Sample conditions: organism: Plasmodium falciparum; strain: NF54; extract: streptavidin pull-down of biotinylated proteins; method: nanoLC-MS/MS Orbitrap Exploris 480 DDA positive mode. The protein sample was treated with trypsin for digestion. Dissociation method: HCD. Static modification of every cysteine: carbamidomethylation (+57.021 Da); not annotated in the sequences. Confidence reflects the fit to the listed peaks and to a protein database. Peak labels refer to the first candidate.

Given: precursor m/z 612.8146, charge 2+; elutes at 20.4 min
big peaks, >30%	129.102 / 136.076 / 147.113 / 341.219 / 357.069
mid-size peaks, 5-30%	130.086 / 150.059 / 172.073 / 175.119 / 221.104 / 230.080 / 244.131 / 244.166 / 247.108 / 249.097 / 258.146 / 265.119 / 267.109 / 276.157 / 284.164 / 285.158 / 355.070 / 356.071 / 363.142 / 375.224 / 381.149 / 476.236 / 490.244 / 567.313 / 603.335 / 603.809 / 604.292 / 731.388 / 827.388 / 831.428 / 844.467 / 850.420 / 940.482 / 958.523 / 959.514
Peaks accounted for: y1 +K at 147.113, y2 +E at 276.157, y3 +V at 375.224, y4 +D at 490.244, y5 +I at 603.335, y6 +Q at 731.388, y7 +L at 844.467, y8 +N at 958.523, b2 +EH at 267.109, b3 +N at 381.149, b7 at 850.420, y1-H2O at 129.102, y1-NH3 at 130.086, y2-H2O at 258.146, b2-H2O at 249.097, b3-H2O at 363.142, precursor-H2O^2 at 603.809, precursor-NH3^2 at 604.292
Best match: EHNLQIDVEK
Conf.: high, 99%
Modified residues: none | Elemental formula: C52H85N15O19 | Share of listed intensity explained: 44% | Residues the ladder does not order: E1-H2